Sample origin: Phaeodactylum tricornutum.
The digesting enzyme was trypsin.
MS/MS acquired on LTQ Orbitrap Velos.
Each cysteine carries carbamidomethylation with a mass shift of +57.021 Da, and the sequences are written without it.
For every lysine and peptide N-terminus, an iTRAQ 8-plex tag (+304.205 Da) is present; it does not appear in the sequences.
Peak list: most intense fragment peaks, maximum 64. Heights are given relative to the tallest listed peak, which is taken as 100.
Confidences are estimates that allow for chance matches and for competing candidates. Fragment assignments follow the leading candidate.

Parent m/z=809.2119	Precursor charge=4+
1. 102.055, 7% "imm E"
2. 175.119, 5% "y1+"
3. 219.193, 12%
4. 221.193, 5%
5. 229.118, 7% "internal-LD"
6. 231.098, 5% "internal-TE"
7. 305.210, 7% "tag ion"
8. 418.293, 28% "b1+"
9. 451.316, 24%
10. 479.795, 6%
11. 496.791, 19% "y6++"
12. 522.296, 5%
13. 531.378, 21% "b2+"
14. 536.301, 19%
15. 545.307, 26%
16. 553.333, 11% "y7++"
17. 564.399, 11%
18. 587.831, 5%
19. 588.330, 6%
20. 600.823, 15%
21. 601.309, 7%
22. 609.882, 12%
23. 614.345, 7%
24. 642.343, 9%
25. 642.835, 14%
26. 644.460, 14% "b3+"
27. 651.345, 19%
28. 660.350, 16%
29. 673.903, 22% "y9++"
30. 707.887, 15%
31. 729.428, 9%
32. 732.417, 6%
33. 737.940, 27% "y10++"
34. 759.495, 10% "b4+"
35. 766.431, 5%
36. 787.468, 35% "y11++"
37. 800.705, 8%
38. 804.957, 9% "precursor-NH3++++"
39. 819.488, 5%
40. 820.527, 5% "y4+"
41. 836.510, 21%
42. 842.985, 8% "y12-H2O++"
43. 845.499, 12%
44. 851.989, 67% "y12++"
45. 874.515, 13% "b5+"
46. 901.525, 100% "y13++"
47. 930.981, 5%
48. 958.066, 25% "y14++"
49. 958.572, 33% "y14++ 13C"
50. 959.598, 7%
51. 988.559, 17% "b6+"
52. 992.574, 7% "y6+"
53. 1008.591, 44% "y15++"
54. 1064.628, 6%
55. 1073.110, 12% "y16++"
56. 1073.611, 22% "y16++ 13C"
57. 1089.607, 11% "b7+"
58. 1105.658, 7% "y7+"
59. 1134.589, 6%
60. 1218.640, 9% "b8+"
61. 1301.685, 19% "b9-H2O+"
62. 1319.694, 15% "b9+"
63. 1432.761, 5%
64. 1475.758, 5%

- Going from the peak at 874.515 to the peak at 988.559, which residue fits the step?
  Peak-to-peak difference 114.044; matches asparagine (N), residue mass 114.043.

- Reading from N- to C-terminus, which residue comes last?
  That is arginine (R).

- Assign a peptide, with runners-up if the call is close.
  1) IILDDNTETIVEVQQLLGDNKVR | confident, 99%

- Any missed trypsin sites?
  Missed cleavage count: 1; located after K21.

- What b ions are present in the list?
  b1, b2, b3, b4, b5, b6, b7, b8 and b9.